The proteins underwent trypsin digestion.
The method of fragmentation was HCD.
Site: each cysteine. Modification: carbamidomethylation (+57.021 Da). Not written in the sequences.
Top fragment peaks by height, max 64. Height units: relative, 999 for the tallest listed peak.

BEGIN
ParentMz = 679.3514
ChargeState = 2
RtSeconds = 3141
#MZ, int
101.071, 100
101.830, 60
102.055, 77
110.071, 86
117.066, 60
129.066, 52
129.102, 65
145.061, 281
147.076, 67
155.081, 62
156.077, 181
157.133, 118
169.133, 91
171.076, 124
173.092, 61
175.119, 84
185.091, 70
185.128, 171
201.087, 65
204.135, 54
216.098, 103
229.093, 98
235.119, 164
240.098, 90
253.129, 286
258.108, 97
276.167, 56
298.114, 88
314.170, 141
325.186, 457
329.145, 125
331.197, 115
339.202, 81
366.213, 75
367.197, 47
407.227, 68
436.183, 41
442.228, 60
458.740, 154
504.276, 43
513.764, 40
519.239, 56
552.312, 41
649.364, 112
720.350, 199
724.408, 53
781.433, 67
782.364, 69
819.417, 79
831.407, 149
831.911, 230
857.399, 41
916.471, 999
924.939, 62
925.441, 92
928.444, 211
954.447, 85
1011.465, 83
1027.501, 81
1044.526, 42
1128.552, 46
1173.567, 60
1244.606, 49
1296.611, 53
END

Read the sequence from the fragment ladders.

With a charge of 2+, the precursor at m/z 679.3514 amounts to 1356.688 Da as a neutral molecule.

The y series is read from the C-terminus and starts from water plus a proton (19.018):
y1 175.119: +156.101 = R
y2 276.167: +101.048 = T
y4 504.276: +228.109 = a gap that could be D + L/I, or E + V, or M + P
y6 720.350: +216.074 = a gap that could be D + T, or E + S
y7 819.417: +99.067 = V
y8 916.471: +97.054 = P
y9 1044.526: +128.055 = Q
y10 1173.567: +129.041 = E
y11 1244.606: +71.039 = A
From the final y ion to the whole peptide (MH+): 113.09 = L/I

b series (read from the N-terminus; start 1.007, a proton):
b2 185.128: +184.121 = a gap that could be A + L/I
b3 314.170: +129.042 = E
b4 442.228: +128.058 = Q

Putting the steps together: LAEQPV(216.074 Da)(228.109 Da)TR. This is not a full sequence. I and L are not distinguished.

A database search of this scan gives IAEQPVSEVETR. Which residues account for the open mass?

216.074: SE, 216.075 by calculation
228.109: VE, 228.111 by calculation
Calculated mass 1356.689 Da; observed 1356.688 Da.

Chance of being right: 99%
Matched peaks: 101.071 = Q immonium, 102.055 = E immonium, 157.133 = a2, 175.119 = y1, 185.128 = b2, 276.167 = y2, 314.170 = b3, 325.186 = QPV internal, 329.145 = AEQ internal, 442.228 = b4, 458.740 = y8^2, 504.276 = y4, 513.764 = y9-H2O^2, 720.350 = y6, 819.417 = y7, 916.471 = y8, 1027.501 = y9-NH3, 1044.526 = y9, 1173.567 = y10, 1244.606 = y11